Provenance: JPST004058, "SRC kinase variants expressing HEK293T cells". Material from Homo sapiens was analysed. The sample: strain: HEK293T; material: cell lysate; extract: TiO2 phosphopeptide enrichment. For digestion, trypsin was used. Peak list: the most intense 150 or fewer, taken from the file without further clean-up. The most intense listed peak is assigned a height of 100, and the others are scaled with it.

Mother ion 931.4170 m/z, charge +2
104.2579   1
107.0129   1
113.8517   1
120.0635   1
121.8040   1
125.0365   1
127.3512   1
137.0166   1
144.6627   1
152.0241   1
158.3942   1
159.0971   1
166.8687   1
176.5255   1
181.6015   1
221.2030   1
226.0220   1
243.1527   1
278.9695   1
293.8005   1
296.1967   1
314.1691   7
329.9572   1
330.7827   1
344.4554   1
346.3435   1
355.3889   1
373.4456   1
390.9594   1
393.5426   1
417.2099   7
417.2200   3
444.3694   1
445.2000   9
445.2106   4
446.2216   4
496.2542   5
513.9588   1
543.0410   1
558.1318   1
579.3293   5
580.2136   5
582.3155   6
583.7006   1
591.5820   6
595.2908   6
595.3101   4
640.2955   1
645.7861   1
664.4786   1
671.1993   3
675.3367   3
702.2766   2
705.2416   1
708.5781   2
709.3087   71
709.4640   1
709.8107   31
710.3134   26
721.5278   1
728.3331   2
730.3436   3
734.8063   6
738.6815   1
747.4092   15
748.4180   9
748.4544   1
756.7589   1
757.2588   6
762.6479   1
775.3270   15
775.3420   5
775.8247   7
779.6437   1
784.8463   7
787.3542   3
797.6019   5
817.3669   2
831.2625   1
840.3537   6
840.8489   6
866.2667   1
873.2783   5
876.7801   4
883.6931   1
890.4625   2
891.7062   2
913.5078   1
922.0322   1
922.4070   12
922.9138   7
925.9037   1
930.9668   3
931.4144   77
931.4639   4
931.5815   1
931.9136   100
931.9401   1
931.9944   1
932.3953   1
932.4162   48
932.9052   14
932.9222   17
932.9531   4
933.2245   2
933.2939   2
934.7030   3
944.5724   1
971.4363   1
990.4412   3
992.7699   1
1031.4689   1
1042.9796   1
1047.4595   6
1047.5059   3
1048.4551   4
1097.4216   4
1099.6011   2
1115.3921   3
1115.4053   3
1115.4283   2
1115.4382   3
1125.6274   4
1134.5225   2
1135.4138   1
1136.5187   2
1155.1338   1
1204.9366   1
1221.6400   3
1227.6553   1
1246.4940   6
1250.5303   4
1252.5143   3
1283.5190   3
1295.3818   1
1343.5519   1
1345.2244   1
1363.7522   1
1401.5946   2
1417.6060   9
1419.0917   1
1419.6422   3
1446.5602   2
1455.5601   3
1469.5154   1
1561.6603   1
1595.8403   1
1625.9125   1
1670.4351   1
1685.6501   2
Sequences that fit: {"LAEMPADSGY[Phospho]PAYLGAR": "high, 99%"}
Calculated mass: 1860.8118 Da
Precursor mass error: +4.1 ppm
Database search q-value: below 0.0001
Source protein: V-type proton ATPase catalytic subunit A (ATP6V1A, P38606)
Position in protein: 365-381
Protein's organism: Homo sapiens
Order taken from the database: L1-E3, P5-D7, P11-A12, L14-R17
Peak assignments: {"314.17": "b3", "445.21": "b4", "579.33": "y5", "595.29": "b6-H2O", "709.31": "y13^2", "709.81": "y13^2 isotope", "710.31": "y13^2 2nd isotope", "728.33": "b7", "747.41": "y7", "748.42": "y7 isotope", "922.41": "prec-H2O^2", "922.91": "prec-H2O^2 isotope", "931.41": "prec^2", "931.91": "prec^2 isotope", "990.44": "y8", "1047.46": "y9", "1048.46": "y9 isotope", "1115.41": "b10", "1283.52": "b12", "1417.61": "y13", "1446.56": "b13"}